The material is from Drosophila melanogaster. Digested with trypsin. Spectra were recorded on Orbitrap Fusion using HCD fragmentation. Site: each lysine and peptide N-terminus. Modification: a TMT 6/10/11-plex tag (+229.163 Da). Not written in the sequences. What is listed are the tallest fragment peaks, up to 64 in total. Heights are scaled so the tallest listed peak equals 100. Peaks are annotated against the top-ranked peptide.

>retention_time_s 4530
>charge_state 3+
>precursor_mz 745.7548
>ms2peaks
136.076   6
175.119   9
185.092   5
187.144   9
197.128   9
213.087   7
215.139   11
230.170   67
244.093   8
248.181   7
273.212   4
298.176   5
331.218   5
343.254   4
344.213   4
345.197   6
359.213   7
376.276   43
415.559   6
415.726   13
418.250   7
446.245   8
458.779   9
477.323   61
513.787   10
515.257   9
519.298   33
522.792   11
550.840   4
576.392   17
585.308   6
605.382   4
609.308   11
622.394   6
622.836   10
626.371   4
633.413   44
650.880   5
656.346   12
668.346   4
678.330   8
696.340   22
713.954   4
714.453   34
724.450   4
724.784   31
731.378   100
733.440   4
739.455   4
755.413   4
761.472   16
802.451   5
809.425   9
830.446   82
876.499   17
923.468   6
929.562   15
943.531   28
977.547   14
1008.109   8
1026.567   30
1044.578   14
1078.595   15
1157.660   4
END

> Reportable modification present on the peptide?
The answer is no.

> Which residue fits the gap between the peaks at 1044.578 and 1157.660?
Observed difference: 113.082. Matching residue: leucine or isoleucine (L/I). Residue mass: 113.084.

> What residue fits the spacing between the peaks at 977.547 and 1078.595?
The separation is 101.048, consistent with threonine (T) at residue mass 101.048.

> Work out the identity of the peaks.
| m/z | ion |
|---|---|
| 185.092 | int(PD-CO) |
| 187.144 | int(IT-CO) |
| 197.128 | int(IT-H2O) |
| 213.087 | int(PD) |
| 215.139 | int(IT) |
| 230.170 | tag ion |
| 244.093 | int(DQ) |
| 376.276 | y1+ |
| 418.250 | b2+ |
| 477.323 | y2+ |
| 519.298 | b3+ |
| 576.392 | y3+ |
| 633.413 | y4+ |
| 731.378 | b5+ |
| 761.472 | y5+ |
| 802.451 | a6+ |
| 830.446 | b6+ |
| 876.499 | y6+ |
| 943.531 | b7+ |
| 977.547 | y7+ |
| 1026.567 | b8-H2O+ |
| 1044.578 | b8+ |
| 1078.595 | y8+ |
| 1157.660 | b9+ |

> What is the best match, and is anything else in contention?
STTPDVITITTDQGVTK 0.99

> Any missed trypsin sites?
Zero missed sites.

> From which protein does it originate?
Kismet, isoform C (kis, B7Z002), residues 4023 to 4039.

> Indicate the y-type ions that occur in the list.
y1, y2, y3, y4, y5, y6, y7 and y8.